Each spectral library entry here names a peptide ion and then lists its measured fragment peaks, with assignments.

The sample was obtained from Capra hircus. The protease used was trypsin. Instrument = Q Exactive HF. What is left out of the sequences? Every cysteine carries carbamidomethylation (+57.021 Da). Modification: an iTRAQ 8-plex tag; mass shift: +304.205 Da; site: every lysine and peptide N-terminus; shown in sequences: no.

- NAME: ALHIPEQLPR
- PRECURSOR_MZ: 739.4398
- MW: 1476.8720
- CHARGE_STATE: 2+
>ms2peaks
110.0713; 327 [Imm-H]
141.0922; 71
145.0999; 77
147.1092; 146
149.1159; 75
175.1189; 120 [y1]
201.1825; 184
203.1841; 151
205.1899; 73
212.1387; 86
221.1928; 81
223.1542; 76 [internal-LH-CO]
227.1015; 95 [internal-PE]
251.1504; 150 [internal-LH]
255.1457; 290 [y2-NH3]
272.1722; 205 [y2]
304.2247; 99
305.2082; 97
322.1861; 188
348.2478; 92
355.1616; 460 [internal-PEQ]
364.2320; 74 [internal-LHI]
376.2454; 999 [b1]
435.2689; 72
461.3337; 94 [a2]
468.2444; 290 [internal-IPEQ]
489.3305; 497 [b2]
513.3147; 256 [y4]
598.3910; 250 [a3]
626.3884; 487 [b3]
722.3808; 115 [y6-NH3]
852.4955; 358 [y7]
989.5529; 564 [y8]
1102.6339; 432 [y9]
1173.6746; 844
1174.6573; 77
1329.7579; 83
1331.7659; 129
1335.7631; 92
1337.7845; 88
$$$$
Confidence: confident

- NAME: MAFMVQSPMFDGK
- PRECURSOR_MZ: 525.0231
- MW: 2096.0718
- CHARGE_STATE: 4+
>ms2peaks
101.0709; 138 [Imm-Q]
104.0529; 651 [Imm-M]
112.1122; 124
141.0926; 208
149.1169; 138
153.1061; 267
171.1968; 128
183.6730; 123
185.0914; 119 [internal-SP]
189.4344; 118
198.0882; 193
201.1063; 346
201.1829; 223
205.1893; 146
219.1926; 155
221.1955; 242
227.4158; 711
227.4454; 235
233.0749; 139
297.1544; 129
305.2083; 270
427.4571; 129
436.2481; 725 [b1]
451.3163; 201 [y1]
507.2830; 870 [b2]
508.3354; 293 [y2]
623.3631; 280 [y3]
626.3530; 173 [a3]
654.3567; 999 [b3]
770.4354; 185 [y4]
785.3965; 670 [b4]
998.5371; 131 [y6]
$$$$
Confidence: confident

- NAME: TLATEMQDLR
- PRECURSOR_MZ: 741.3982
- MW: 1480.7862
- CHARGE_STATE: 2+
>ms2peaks
104.0527; 49 [Imm-M]
110.0716; 65
136.0754; 72
139.0864; 46
141.0930; 89
145.1004; 93
147.1091; 90
156.1122; 51
158.0921; 88 [y1-NH3]
159.1043; 70
163.1112; 64
175.1187; 336 [y1]
201.1819; 248
203.1840; 189
205.1903; 88
219.1931; 67
221.1940; 87
227.4156; 91
271.1774; 84 [y2-NH3]
288.2029; 999 [y2]
288.2434; 57
305.2087; 72
362.2281; 70
388.2444; 172
406.2554; 172 [b1]
451.3148; 70
501.3275; 51 [b2-H2O]
519.3370; 59 [b2]
531.2866; 50 [y4]
590.3702; 66
662.3297; 131 [y5]
691.4273; 44 [b4]
820.4696; 53 [b5]
892.4194; 97 [y7]
963.4550; 200 [y8]
1076.5435; 138 [y9]
1133.5720; 80
1177.5863; 506
1335.6741; 79
1339.7103; 71
$$$$
Confidence: confident